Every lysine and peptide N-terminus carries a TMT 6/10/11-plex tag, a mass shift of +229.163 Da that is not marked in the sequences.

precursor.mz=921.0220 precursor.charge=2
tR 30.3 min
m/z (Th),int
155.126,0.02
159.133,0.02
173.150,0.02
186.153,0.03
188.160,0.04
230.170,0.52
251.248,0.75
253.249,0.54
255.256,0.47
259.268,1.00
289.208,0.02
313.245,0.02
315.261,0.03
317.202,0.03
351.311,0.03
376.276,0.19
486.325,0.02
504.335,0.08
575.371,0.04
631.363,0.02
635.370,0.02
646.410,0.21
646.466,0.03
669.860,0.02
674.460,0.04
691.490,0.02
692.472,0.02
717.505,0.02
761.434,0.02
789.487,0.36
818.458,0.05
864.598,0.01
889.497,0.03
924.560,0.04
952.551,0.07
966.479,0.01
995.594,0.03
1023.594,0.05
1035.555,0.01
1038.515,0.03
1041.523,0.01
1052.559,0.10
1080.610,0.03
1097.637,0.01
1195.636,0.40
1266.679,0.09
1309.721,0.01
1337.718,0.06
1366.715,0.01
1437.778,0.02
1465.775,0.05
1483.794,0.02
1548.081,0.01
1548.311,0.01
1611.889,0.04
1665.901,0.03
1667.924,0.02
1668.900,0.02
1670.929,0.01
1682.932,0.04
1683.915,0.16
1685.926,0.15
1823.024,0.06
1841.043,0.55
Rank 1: SKDYAGDAAQK
Estimated probability: 0.99
Modified residues: only the fixed ones | Chemical formula: C72[13C]12H136N17[15N]3O25 | Theoretical neutral mass: 1840.0299 Da | Matched intensity: 45% | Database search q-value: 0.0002 | Organism: Pisum sativum | Neutral mass: 1840.029 Da
Explained peaks: 230.170 cleaved tag; 289.208 a1; 317.202 b1; 376.276 y1; 486.325 y2-18; 504.335 y2; 575.371 y3; 646.410 y4; 646.466 a2; 674.460 b2; 761.434 y5; 789.487 b3; 818.458 y6; 889.497 y7; 924.560 a4; 952.551 b4; 995.594 a5; 1023.594 b5; 1052.559 y8; 1080.610 b6; 1195.636 b7; 1266.679 b8; 1309.721 a9; 1337.718 b9; 1437.778 a10; 1465.775 b10; 1841.043 parent

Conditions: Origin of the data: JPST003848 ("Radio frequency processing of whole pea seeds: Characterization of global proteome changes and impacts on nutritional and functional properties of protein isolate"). Taxon: Lathyrus oleraceus subsp. oleraceus. Experimental condition: material: seed protein isolate. The protease used was trypsin. Tandem mass spectra were obtained on Q Exactive.